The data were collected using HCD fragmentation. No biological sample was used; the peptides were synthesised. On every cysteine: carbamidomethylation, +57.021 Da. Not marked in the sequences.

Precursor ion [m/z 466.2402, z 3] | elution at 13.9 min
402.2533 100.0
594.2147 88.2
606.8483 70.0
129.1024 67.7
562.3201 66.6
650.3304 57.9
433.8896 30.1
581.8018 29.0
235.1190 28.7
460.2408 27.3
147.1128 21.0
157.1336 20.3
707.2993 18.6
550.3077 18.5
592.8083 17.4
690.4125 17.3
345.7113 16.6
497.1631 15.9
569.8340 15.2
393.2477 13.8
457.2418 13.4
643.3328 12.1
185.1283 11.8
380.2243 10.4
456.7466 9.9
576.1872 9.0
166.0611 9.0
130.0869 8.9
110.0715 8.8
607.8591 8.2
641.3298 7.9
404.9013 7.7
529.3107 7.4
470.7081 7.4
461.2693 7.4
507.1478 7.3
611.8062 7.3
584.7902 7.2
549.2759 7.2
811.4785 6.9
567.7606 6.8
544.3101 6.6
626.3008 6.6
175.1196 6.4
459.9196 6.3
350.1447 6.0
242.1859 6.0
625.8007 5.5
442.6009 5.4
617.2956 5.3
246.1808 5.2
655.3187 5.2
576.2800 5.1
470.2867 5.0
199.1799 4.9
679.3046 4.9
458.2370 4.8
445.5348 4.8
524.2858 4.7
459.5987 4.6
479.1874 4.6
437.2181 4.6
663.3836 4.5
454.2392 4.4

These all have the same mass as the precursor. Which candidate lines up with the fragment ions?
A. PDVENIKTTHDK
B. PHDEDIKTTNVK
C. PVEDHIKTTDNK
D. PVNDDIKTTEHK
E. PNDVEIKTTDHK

B = PHDEDIKTTNVK.

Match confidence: near certain, 99%
Peak labels: 402.2533 y7(2+), 594.2147 b5, 129.1024 y1-18, 562.3201 y5, 650.3304 y11(2+), 433.8896 y11(3+), 581.8018 y10(2+), 235.1190 b2, 460.2408 parent-18(3+), 147.1128 y1, 707.2993 b6, 690.4125 y6, 345.7113 y6(2+), 497.1631 HDED internal, 393.2477 y7-18(2+), 130.0869 y1-17, 110.0715 imm. H, 641.3298 y11-18(2+), 461.2693 y4, 567.7606 b10-17(2+), 544.3101 y5-18, 626.3008 b11(2+) 13C, 350.1447 b3, 242.1859 IK internal, 625.8007 b11(2+), 617.2956 b11-17(2+), 246.1808 y2, 679.3046 a6, 524.2858 y9(2+), 479.1874 b4